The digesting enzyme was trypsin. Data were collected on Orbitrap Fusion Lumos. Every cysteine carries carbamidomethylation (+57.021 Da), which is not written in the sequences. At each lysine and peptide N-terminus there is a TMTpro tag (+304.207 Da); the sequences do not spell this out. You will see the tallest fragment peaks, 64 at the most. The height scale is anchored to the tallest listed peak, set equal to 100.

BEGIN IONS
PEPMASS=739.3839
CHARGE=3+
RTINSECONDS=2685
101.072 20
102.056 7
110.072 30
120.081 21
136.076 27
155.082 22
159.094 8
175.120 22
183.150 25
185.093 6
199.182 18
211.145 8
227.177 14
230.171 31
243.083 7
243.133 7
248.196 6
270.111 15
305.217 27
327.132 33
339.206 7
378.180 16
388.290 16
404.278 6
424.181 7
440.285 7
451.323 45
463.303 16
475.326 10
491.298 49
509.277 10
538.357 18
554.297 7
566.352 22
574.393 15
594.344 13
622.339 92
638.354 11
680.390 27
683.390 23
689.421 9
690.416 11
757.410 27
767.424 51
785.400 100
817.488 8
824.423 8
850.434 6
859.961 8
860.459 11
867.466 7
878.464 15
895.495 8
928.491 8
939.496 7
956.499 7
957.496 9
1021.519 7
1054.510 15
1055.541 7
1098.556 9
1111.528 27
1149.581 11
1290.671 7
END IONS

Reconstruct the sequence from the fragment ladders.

The precursor, m/z 739.3839 with charge state 3+, has neutral mass 2215.130 Da.

y ions, from the C-terminus, starting at water plus a proton (19.018):
y1 451.323: +432.305 = K(+304.21)
y2 566.352: +115.029 = D
y3 680.390: +114.038 = N
y4 767.424: +87.034 = S
y5 895.495: +128.071 = Q
Subtracting the last y ion from MH+: 1320.64 = an unassigned stretch

Take a proton (1.007) as the start and read the b series from the N-terminus:
b1 491.298: +490.291 = W with the terminal +304.21
b2 622.339: +131.041 = M
b3 785.400: +163.061 = Y
b? 1054.510: +269.110 = an unassigned stretch
b? 1111.528: +57.018 = G

From b 1111.528, y 895.495 and the neutral mass: 210.12 = possibly L/I + P (order not shown)

That gives WMY[269.110]G[210.12]QSNDK; these steps do not settle the rest.

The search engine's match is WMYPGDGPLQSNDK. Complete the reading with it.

- PGD: calculated 269.101, observed 269.110
- PL: calculated 210.137, observed 210.12
Peptide mass: 2215.123 Da (calculated).

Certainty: 99%
Peaks accounted for:
| m/z | ion |
|---|---|
| 101.072 | immonium Q |
| 136.076 | immonium Y |
| 155.082 | int. PG |
| 159.094 | immonium W |
| 183.150 | int. PL-CO |
| 211.145 | int. PL |
| 270.111 | int. PGD |
| 305.217 | cleaved tag |
| 327.132 | int. PGDG |
| 339.206 | int. PLQ |
| 451.323 | y1+ |
| 463.303 | a1+ |
| 491.298 | b1+ |
| 566.352 | y2+ |
| 594.344 | a2+ |
| 622.339 | b2+ |
| 680.390 | y3+ |
| 757.410 | a3+ |
| 767.424 | y4+ |
| 785.400 | b3+ |
| 878.464 | y5-NH3+ |
| 895.495 | y5+ |
| 1054.510 | b6+ |
| 1111.528 | b7+ |